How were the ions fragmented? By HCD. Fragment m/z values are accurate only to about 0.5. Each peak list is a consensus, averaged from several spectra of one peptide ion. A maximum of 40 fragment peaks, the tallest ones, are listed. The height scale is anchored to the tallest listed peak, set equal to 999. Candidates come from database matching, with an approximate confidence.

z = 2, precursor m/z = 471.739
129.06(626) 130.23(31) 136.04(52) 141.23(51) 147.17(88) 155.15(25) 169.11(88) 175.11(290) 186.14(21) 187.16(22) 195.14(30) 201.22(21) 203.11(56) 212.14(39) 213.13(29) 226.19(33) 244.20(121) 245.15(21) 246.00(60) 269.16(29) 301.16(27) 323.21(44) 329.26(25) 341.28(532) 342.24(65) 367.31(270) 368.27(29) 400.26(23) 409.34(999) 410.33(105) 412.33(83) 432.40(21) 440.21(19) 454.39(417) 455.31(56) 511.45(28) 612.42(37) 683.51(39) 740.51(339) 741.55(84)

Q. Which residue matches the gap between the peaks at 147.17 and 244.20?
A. Measured gap 97.03 versus residue mass 97.05: a match to proline (P).

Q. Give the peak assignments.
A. {"147.17": "y1", "244.20": "y2", "341.28": "y3", "412.33": "y4", "511.45": "y5", "683.51": "y7", "740.51": "y8", "203.11": "b2", "129.06": "y1-H2O", "226.19": "y2-H2O", "323.21": "y3-H2O", "175.11": "a2", "741.55": "y8 M+1"}

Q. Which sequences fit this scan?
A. AMGGDVAPPK [99%]